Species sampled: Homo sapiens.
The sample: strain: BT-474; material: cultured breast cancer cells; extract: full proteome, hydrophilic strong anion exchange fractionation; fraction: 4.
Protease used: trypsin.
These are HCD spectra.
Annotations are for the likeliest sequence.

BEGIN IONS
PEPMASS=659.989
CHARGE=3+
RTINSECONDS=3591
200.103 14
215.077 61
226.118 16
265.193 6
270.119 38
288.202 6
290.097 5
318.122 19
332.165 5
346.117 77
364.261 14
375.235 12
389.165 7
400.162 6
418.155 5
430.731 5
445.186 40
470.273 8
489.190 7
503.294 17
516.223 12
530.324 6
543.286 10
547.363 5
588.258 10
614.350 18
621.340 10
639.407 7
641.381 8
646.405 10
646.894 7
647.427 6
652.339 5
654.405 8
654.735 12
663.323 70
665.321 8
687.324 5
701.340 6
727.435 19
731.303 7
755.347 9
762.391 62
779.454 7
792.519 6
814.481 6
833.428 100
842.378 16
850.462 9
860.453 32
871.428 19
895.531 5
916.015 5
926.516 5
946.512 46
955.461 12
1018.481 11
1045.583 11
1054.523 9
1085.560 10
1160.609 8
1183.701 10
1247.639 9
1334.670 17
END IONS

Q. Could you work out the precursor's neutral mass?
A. The calculation (m/z − 1.00728) × 3 returns 1976.945 Da.

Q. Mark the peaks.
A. y2 = 288.202; y3 = 375.235; y4 = 503.294; y5 = 663.323; y5(2+) = 332.165; y6 = 762.391; y7 = 833.428; y8 = 946.512; y9 = 1045.583; y10 = 1160.609; y11 = 1247.639; y12 = 1334.670; b2 = 215.077; b3 = 346.117; b4 = 445.186; b5 = 516.223; a3 = 318.122; int. AQ = 200.103; int. SSD = 290.097; int. SSDV = 389.165; int. QSSD = 418.155

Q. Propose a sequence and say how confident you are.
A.
#1 (carb)-GNMVAQSSDVIAVC(cam)QSLR (confident)

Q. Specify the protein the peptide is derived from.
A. MMS19 nucleotide excision repair protein homolog (MMS19, Q96T76), residues 586 to 603.

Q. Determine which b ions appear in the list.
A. b2, b3, b4 and b5.

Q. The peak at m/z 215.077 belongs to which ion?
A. Peak m/z 215.077 -> b2: the first 2 residues (GN), charge 1+.